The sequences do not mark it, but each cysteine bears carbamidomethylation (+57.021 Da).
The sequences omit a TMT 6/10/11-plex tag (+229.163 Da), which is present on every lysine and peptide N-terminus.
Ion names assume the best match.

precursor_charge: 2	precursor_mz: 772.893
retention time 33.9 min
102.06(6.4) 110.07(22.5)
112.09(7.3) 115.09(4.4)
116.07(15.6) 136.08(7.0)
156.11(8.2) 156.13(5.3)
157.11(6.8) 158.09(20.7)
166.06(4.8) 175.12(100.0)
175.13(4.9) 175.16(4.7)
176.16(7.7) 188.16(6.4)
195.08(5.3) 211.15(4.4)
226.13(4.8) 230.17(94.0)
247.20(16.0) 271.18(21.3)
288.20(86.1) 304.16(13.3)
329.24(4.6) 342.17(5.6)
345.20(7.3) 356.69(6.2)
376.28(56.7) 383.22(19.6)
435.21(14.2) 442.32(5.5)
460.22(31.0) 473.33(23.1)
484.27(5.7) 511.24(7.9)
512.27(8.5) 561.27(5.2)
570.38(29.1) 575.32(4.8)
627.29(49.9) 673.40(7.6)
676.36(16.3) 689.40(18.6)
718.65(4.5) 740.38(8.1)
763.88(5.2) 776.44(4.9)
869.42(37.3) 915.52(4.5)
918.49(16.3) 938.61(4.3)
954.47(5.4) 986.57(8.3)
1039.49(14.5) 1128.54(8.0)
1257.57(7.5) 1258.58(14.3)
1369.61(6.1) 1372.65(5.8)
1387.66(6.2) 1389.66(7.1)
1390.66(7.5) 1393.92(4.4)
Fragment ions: 175.12 (y1), 288.20 (y2), 575.32 (y5), 676.36 (y6), 918.49 (y8), 383.22 (b1), 512.27 (b2), 627.29 (b3), 740.38 (b4), 869.42 (b5), 435.21 (b5(2+)), 1128.54 (b8), 1257.57 (b9), 157.11 (y1-18), 158.09 (y1-17), 271.18 (y2-17), 1039.49 (b7-18), 484.27 (a2), 763.88 (prec-18(2+)), 102.06 (Imm-E), 110.07 (Imm-H), 112.09 (Imm-R-17), 230.17 (whole tag)
Candidate: H(ox)EDLETSAELR, probability 90%
Elemental formula: C61[13C]4H106N17[15N]O25 | Bond coverage: 9 of 10 | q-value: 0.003 | Protein: Titin (Ttn, A2ASS6) | Neutral mass: 1543.771 Da

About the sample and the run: Sample source (organism): Mus musculus. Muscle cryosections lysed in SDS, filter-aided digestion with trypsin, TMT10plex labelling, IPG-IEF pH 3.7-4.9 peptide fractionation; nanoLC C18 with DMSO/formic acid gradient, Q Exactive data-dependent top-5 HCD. The protease here was trypsin. MS/MS on Q Exactive, fragmentation by HCD.